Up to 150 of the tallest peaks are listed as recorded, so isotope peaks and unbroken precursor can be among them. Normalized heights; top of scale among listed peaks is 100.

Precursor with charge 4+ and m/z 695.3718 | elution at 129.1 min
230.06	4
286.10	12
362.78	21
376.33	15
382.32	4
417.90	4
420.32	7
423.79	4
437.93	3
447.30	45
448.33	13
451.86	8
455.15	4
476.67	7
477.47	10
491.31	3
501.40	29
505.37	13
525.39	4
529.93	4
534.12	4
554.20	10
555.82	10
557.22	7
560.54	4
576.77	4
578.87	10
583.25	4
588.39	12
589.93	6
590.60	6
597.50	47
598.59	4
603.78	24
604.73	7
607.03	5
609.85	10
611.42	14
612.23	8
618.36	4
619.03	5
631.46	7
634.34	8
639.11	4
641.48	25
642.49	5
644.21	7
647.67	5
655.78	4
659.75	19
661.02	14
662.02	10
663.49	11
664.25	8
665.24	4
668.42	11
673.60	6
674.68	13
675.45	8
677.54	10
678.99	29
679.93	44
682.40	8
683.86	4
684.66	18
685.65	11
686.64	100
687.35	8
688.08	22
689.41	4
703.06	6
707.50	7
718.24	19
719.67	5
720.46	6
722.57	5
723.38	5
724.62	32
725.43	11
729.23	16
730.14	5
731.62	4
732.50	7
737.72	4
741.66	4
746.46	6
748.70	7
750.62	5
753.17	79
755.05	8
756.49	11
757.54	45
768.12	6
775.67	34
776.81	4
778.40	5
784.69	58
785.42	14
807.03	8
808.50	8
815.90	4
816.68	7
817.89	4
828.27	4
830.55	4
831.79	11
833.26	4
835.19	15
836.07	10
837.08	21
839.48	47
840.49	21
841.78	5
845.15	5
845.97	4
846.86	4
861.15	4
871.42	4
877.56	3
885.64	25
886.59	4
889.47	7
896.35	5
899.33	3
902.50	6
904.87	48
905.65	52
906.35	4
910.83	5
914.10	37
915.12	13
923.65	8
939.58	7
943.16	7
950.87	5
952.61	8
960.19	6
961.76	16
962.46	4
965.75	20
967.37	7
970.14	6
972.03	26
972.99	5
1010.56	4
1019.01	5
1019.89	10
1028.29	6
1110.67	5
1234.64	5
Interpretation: [+229.1629]-GPAVGIDLGTTYSC[+57.0215]VGVFQH[+57.0215]GK[+229.1629] [medium]
Measured neutral mass: 2777.458 Da
Fragment ions:
ion	m/z
y1	376.33
y5++	451.86
y6++	501.40
b4	554.20
b11-H2O++	597.50
y14+++	609.85
b5	611.42
b12-H2O++	678.99
b12++	688.08
b6	724.62
b6 iso1	725.43
y19+++	775.67
y11++	784.69
y12++	835.19
b7	839.48
b7 iso1	840.49
y13++	885.64
y5	902.50
y14++	914.10
b8	952.61
b10	1110.67

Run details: The sample material stems from Homo sapiens. The peptides result from digestion with trypsin. Spectra were acquired by CID fragmentation; the instrument was Orbitrap Fusion. Low-resolution MS/MS; allow 0.5 m/z on fragment masses.